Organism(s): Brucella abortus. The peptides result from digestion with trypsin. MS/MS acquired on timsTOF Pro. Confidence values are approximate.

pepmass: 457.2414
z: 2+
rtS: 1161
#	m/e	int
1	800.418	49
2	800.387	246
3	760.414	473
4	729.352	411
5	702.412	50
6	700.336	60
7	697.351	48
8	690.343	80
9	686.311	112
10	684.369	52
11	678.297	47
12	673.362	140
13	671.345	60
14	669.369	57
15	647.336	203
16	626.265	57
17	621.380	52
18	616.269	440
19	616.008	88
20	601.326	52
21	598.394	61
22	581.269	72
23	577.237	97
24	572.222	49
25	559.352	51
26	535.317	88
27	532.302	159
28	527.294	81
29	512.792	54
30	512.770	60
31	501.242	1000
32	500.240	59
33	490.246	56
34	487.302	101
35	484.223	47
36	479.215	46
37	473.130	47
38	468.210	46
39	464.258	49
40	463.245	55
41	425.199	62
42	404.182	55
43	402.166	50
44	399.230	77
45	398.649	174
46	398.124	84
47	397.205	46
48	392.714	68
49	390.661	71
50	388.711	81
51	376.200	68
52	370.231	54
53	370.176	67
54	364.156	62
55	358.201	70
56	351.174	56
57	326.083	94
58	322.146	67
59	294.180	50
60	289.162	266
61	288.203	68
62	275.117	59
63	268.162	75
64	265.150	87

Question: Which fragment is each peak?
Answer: y2 = 289.162 | y4 = 501.242 | y5 = 616.269 | y6 = 729.352 | y7 = 800.387 | internal AIDP = 397.205

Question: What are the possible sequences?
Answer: LAIDPDNR 99%

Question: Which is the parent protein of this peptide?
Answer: Tellurite resistance TerB family protein (BruAb1_0886, Q57DN3), residues 196 to 203.